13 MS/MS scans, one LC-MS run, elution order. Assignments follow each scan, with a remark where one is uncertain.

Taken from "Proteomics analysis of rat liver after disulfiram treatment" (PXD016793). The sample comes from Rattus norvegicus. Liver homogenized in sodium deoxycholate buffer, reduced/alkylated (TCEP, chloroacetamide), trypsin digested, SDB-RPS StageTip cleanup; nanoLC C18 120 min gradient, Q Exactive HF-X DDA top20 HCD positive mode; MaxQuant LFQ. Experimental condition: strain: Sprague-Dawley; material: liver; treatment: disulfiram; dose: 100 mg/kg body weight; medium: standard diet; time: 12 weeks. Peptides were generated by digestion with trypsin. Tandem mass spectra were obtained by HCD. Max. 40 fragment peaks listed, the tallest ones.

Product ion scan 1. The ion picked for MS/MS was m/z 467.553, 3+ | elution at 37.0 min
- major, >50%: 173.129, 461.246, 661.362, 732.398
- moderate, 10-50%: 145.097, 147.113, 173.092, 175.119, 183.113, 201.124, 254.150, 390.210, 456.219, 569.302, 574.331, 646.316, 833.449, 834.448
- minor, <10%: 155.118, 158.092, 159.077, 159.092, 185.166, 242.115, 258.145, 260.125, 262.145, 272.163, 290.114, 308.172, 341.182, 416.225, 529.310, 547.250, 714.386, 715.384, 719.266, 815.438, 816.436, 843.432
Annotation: [(147.113, "y1"), (456.219, "y4"), (569.302, "y5"), (719.266, "b6")]
Rank 1: KGDEC[Carbamidomethyl]ELLGHN[Deamidated]K
ID confidence: weak
Competing matches: -

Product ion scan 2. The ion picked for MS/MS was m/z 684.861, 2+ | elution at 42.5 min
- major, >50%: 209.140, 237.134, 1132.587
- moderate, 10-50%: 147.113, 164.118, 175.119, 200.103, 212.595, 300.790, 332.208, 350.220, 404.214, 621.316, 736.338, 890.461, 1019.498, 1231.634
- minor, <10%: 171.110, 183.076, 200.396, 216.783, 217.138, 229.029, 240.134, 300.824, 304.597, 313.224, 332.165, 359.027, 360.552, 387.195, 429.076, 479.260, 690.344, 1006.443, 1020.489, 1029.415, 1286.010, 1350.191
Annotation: [(147.113, "y1"), (200.103, "int AQ"), (209.140, "a2"), (237.134, "b2"), (332.208, "b3-18"), (350.220, "b3"), (404.214, "y3"), (479.260, "b4"), (690.344, "y6"), (890.461, "y8"), (1019.498, "y9"), (1132.587, "y10"), (1231.634, "y11")]
Rank 1: HVIQ[Deamidated]SISAQQEK
ID confidence: very strong
Competing matches: -
Explained intensity: 64%

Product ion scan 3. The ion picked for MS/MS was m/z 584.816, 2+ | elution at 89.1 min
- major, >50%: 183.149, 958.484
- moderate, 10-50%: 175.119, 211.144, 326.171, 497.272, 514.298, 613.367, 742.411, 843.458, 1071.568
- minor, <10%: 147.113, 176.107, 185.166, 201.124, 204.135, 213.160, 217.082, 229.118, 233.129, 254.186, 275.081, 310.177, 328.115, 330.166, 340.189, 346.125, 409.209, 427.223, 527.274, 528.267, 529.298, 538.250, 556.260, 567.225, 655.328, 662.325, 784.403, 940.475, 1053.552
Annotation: [(175.119, "y1"), (183.149, "a2"), (201.124, "int LD-28"), (211.144, "b2"), (217.082, "int DT"), (229.118, "int LD"), (326.171, "b3"), (328.115, "int DTE-18"), (330.166, "int LDT"), (340.189, "int PLE"), (346.125, "int DTE"), (409.209, "b4-18"), (427.223, "b4"), (497.272, "y4-17"), (514.298, "y4"), (528.267, "a5"), (538.250, "b5-18"), (556.260, "b5"), (613.367, "y5"), (655.328, "b6"), (742.411, "y6"), (843.458, "y7"), (940.475, "y8-18"), (958.484, "y8"), (1053.552, "y9-18"), (1071.568, "y9")]
Rank 1: PLDTEVPLER
ID confidence: very strong
Competing matches: -
Explained intensity: 91%
Protein: Pyruvate carboxylase, mitochondrial (Pc, P52873)

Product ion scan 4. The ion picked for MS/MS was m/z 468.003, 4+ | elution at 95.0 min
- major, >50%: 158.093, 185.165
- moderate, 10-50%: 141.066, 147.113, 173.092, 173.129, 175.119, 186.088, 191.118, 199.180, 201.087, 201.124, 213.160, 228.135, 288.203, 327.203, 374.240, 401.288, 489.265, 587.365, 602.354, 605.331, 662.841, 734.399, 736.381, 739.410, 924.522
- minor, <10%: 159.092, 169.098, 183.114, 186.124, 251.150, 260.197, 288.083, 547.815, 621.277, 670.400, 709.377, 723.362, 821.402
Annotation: [(147.113, "y1"), (158.093, "int NA-28"), (185.165, "a2"), (186.088, "int NA"), (213.160, "b2"), (228.135, "int IN"), (251.150, "int HL"), (260.197, "y2"), (288.083, "int DDG"), (327.203, "b3"), (374.240, "y3"), (489.265, "y4"), (547.815, "y9^2"), (602.354, "y5"), (605.331, "y10^2"), (662.841, "y11^2"), (736.381, "y12^2"), (739.410, "y6"), (924.522, "y7")]
Rank 1: VINAFDDGLK[Carbamidomethyl]HLDNLK
ID confidence: moderate
Competing matches: -

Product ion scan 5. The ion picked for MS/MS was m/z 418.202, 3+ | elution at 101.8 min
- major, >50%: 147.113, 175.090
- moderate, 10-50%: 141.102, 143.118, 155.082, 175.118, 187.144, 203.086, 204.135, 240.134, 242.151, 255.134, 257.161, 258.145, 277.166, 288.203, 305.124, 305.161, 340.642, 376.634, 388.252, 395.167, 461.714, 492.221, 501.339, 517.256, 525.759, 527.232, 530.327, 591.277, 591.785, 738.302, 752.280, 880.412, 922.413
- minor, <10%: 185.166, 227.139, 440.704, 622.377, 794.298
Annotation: [(147.113, "y1"), (175.090, "a2"), (203.086, "b2"), (257.161, "y2-18"), (258.145, "y2-17"), (388.252, "y3"), (440.704, "y7^2"), (501.339, "y4"), (517.256, "y9-17^2"), (525.759, "y9^2"), (591.277, "y10^2"), (880.412, "y7")]
Rank 1: AMGLPEDLIQK with a calcium ion in place of two protons (+37.947 Da) (unlocalised)
ID confidence: strong
Competing matches: -
Protein: Fatty acid-binding protein, liver (Fabp1, P02692)

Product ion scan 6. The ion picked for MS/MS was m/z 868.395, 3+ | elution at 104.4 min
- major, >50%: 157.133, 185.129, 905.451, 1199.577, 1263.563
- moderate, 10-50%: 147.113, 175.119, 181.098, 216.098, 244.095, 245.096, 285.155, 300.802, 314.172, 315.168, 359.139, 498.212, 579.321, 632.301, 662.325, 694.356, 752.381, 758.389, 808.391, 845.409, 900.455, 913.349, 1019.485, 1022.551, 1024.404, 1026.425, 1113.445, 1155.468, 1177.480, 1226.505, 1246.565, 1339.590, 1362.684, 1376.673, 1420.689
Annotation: [(157.133, "a2"), (175.119, "y1"), (185.129, "b2"), (216.098, "int EN-28"), (244.095, "int EN"), (245.096, "int PM[Oxidation]"), (314.172, "b3"), (359.139, "int PM[Oxidation]N"), (498.212, "int C[Carbamidomethyl]SHL"), (579.321, "y5"), (632.301, "y11^2"), (694.356, "y6"), (808.391, "y7"), (905.451, "y8"), (1019.485, "y9"), (1113.445, "b10"), (1199.577, "y11-64"), (1226.505, "b11"), (1246.565, "y11-17"), (1263.563, "y11"), (1339.590, "b12"), (1376.673, "y12")]
Rank 1: ALENDADC[Carbamidomethyl]SHLLPM[Oxidation]NPNDGSLFR as its M+1 isotope
ID confidence: strong
Competing matches: ALENDADC[Carbamidomethyl]SHLLP[Oxidation]MNPNDGSLFR as its M+1 isotope - very weak
Explained intensity: 71%
Protein: Plastin 1 (Pls1, A0A0G2QC04)

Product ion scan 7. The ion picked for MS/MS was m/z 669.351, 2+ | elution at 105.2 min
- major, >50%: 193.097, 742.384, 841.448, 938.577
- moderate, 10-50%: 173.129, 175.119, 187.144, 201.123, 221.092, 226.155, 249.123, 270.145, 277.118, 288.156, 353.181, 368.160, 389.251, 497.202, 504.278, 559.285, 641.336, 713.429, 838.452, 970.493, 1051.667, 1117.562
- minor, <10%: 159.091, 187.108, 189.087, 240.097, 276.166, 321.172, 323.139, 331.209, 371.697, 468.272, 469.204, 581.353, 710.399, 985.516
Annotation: [(175.119, "y1"), (240.097, "b2"), (331.209, "y3"), (353.181, "b3"), (468.272, "y4"), (581.353, "y5"), (710.399, "y6"), (838.452, "y7"), (985.516, "y8")]
Rank 1: Q[Ammonia-loss]QLFQELHGVR
ID confidence: very weak
Competing matches: QQ[Ammonia-loss]LFQELHGVR - very weak

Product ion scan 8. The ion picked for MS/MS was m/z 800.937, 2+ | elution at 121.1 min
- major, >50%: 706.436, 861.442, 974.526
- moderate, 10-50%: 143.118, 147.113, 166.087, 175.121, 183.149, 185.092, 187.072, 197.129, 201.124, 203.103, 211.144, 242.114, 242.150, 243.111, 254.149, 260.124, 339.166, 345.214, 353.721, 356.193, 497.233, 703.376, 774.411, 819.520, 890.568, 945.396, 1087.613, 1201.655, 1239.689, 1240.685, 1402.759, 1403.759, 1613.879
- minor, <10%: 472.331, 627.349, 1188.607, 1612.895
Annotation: [(175.121, "y1"), (201.124, "int SL"), (242.150, "int LQ"), (243.111, "int QN"), (254.149, "b3-18"), (356.193, "int LQN"), (497.233, "b5-17"), (627.349, "b6"), (703.376, "y6"), (774.411, "y7"), (861.442, "y8"), (974.526, "y9"), (1087.613, "y10"), (1201.655, "y11")]
Rank 1: ASLQNLLSASQAQ[Deamidated]LR
ID confidence: weak
Competing matches: ASLQNLLSASQ[Deamidated]AQLR - weak
Protein: Fumarylacetoacetase (Fah, P25093)

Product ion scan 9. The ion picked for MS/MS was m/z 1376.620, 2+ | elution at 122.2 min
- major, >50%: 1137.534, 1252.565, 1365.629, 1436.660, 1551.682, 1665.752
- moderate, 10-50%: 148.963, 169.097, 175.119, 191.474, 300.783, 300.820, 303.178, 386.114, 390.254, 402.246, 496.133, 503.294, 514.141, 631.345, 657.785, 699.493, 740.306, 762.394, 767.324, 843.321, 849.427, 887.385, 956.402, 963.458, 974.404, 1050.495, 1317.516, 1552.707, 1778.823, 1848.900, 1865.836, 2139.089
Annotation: [(175.119, "y1"), (303.178, "y2"), (402.246, "y3"), (503.294, "y4"), (631.345, "y5"), (740.306, "b7"), (762.394, "y6"), (849.427, "y7"), (887.385, "b8"), (956.402, "b9-18"), (963.458, "y8"), (974.404, "b9"), (1050.495, "y9"), (1137.534, "y10"), (1252.565, "y11"), (1365.629, "y12"), (1436.660, "y13"), (1551.682, "y14"), (1665.752, "y15"), (1778.823, "y16"), (1865.836, "y17")]
Rank 1: LLEDGDD[Dehydrated]FSLNDALDSSNSMQTVQR
ID confidence: very weak
Competing matches: LLED[Dehydrated]GDDFSLNDALDSSNSMQTVQR - very weak; LLEDGD[Dehydrated]DFSLNDALDSSNSMQTVQR - very weak; LLE[Dehydrated]DGDDFSLNDALDSSNSMQTVQR - very weak
Protein: Keratin, type I cytoskeletal 18 (Krt18, Q5BJY9)

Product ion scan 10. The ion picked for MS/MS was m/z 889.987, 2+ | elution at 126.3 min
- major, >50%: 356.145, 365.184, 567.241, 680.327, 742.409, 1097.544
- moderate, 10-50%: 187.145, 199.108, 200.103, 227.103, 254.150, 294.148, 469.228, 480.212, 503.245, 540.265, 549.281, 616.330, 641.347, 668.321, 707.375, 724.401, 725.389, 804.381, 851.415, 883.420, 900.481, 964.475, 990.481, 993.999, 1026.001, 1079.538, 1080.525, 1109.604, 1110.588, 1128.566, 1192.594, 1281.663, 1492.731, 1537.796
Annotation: -
Rank 1: no peptide assigned

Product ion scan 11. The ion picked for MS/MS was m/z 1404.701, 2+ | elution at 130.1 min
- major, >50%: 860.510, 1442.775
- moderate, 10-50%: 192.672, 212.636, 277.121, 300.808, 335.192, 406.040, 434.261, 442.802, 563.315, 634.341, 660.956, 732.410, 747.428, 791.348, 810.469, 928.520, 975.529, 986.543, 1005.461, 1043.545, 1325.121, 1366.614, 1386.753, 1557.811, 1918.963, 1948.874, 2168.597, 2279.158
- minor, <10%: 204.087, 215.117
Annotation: [(335.192, "y3"), (434.261, "y4"), (634.341, "y6"), (747.428, "y7"), (791.348, "b7"), (860.510, "y8"), (975.529, "y9"), (1005.461, "b9"), (1366.614, "b12"), (1442.775, "y13"), (1557.811, "y14"), (1918.963, "y17"), (1948.874, "b17")]
Rank 1: IEFEGQSVDFVDPNKQN[Deamidated]LIAEVSTK
ID confidence: strong
Competing matches: -
Explained intensity: 57%
Protein: Carbamoyl-phosphate synthase [ammonia], mitochondrial (Cps1, P07756)

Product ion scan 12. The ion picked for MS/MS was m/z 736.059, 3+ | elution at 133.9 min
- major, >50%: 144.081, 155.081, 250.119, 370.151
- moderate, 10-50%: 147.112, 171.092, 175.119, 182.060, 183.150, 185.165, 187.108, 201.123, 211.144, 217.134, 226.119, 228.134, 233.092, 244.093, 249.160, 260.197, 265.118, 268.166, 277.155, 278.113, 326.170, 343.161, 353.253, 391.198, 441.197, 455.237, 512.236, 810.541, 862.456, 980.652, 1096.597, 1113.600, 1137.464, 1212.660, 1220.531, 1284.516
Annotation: [(147.112, "y1"), (250.119, "a2"), (260.197, "y2"), (278.113, "b2"), (391.198, "b3")]
Rank 1: NYLSVSLSEQHMATLASIIK as its M+1 isotope
ID confidence: weak
Competing matches: -

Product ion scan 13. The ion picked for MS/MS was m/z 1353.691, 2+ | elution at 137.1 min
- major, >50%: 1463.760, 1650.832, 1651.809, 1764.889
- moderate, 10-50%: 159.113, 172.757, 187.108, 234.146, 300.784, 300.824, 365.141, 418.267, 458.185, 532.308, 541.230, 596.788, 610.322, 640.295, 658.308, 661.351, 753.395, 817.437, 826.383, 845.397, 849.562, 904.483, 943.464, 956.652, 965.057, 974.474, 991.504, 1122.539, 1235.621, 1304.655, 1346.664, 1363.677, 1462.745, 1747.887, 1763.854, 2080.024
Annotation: [(159.113, "a2"), (187.108, "b2"), (234.146, "y2"), (418.267, "y4"), (532.308, "y5"), (610.322, "b7-18"), (661.351, "y6"), (817.437, "y8"), (826.383, "b9-18"), (904.483, "y9"), (943.464, "b10"), (974.474, "y10-17"), (991.504, "y10"), (1122.539, "y11"), (1235.621, "y12"), (1346.664, "y13-17"), (1363.677, "y13"), (1462.745, "y14"), (1650.832, "y16")]
Rank 1: SVVN[Deamidated]GGIDTVLGMVQLMSSGVENAISK
ID confidence: strong
Competing matches: -
Explained intensity: 47%